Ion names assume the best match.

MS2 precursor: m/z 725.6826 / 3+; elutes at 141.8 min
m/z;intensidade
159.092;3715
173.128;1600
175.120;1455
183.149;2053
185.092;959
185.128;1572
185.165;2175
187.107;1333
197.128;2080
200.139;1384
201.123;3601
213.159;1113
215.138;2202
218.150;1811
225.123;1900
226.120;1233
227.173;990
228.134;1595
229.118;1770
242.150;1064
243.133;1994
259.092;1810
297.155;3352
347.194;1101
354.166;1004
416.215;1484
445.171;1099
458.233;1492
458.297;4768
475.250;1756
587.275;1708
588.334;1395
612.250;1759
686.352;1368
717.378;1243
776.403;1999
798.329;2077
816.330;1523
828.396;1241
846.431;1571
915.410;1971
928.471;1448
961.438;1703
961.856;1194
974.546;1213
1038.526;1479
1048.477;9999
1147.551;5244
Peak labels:
mz,ion
159.092,W immonium
185.165,internal VI-CO
187.107,internal VS
200.139,y2-H2O+
201.123,y2-NH3+
213.159,internal VI
215.138,a2+
218.150,y2+
225.123,b2-H2O+
242.150,internal IQ
243.133,b2+
259.092,internal EE
347.194,y3+
354.166,b3-H2O+
445.171,internal EEW
475.250,y4+
588.334,y5+
612.250,b5-H2O+
717.378,y6+
798.329,b6-H2O+
816.330,b6+
915.410,b7+
961.438,y8+
1048.477,y9+
1147.551,y10+
Possible identities:
- ELEEEWVIVSDEEIQEAK | 99%
Molecular formula: C95H147N21O37 | Calculated monoisotopic mass: 2174.0267 Da | Precursor error: -0.3 ppm | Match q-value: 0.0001 | Source protein: Ankyrin-2 (Ank2, Q8C8R3) | Precursor neutral mass: 2174.026 Da | Residues whose order the peaks leave open: E1-L2, E3-W6, D11-E12, A17-K18

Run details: In terms of species, the sample is from Mus musculus. The study asks whether activated Gαo directly binds effector proteins in the brain. Gαo complexes were immunopurified from mouse brain lysates pretreated with GDP or GTPγS, with control IgG immunoprecipitations as negative controls, in triplicate, and analysed by LC-MS/MS to find proteins enriched with active Gαo. Recorded for this sample: material: whole brain lysate immunoprecipitate; treatment: control IgG IP; extract: gel plug in-gel tryptic digest. Digestion of the proteins employed trypsin. Instrument used: Q Exactive Plus.